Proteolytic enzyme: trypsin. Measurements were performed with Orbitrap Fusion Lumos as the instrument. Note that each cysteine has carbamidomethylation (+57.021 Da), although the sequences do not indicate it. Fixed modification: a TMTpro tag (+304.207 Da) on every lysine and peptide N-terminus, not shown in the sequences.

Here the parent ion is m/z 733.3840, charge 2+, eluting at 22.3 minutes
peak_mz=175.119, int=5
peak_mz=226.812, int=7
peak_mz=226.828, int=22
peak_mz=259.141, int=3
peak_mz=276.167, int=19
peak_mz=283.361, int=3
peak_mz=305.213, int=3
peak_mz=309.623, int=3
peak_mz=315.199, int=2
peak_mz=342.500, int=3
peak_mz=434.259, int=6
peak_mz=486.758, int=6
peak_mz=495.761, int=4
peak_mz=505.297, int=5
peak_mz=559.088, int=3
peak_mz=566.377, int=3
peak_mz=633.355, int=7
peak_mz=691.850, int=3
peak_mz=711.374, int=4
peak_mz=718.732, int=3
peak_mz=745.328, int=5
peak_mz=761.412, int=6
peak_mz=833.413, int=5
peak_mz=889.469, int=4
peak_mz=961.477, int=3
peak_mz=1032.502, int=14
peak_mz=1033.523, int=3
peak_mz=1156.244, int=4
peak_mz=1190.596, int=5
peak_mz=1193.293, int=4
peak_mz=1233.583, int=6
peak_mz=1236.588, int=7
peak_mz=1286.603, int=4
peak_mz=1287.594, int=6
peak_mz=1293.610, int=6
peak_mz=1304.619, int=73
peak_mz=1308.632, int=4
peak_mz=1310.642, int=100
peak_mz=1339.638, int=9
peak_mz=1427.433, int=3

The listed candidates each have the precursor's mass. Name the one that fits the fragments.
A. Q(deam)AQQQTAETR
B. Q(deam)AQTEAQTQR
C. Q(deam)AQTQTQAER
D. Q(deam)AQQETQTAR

Option A. Matching b and y ions: 11 for A, 7 for B, 7 for C and 8 for D.

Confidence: 0.99
Peaks accounted for: 276.167 y2, 1032.502 y9, 633.355 b3, 761.412 b4, 434.259 b1, 505.297 b2, 175.119 y1, 833.413 y7, 1190.596 b8, 889.469 b5, 961.477 y8, 305.213 tag ion, 259.141 y2-NH3